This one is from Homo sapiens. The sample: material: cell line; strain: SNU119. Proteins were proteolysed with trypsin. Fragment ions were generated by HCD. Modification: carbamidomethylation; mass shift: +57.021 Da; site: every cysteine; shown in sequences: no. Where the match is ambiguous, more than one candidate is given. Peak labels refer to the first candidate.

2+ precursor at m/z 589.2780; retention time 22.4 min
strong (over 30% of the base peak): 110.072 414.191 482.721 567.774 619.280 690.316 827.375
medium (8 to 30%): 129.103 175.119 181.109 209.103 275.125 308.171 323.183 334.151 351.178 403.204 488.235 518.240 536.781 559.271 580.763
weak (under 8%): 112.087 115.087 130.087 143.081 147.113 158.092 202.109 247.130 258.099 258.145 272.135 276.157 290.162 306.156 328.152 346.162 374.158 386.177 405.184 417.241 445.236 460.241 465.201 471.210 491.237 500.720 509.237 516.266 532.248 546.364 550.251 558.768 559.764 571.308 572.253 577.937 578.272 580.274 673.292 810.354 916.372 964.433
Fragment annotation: {"110.072": "Imm-H", "112.087": "Imm-R-NH3", "115.087": "a1", "143.081": "b1", "158.092": "y1-NH3", "175.119": "y1", "181.109": "AH-CO internal", "209.103": "AH internal", "247.130": "HH-CO internal", "272.135": "y2-NH3", "275.125": "HH internal", "323.183": "a3", "346.162": "AHH internal", "351.178": "b3", "386.177": "y3-NH3", "403.204": "y3", "405.184": "y7-H2O++", "414.191": "y7++", "460.241": "a4", "482.721": "y8++", "488.235": "b4", "509.237": "y9-H2O++", "518.240": "y9++", "532.248": "y4", "559.271": "b5", "580.274": "precursor-H2O++", "580.763": "precursor-NH3++", "619.280": "y5", "673.292": "y6-NH3", "690.316": "y6", "810.354": "y7-NH3", "827.375": "y7", "964.433": "y8"}
Matches: {"[Carbamyl]-VAHHASENNR": 0.99}
Calculated monoisotopic mass: 1176.5384 Da
Measured neutral mass: 1176.541 Da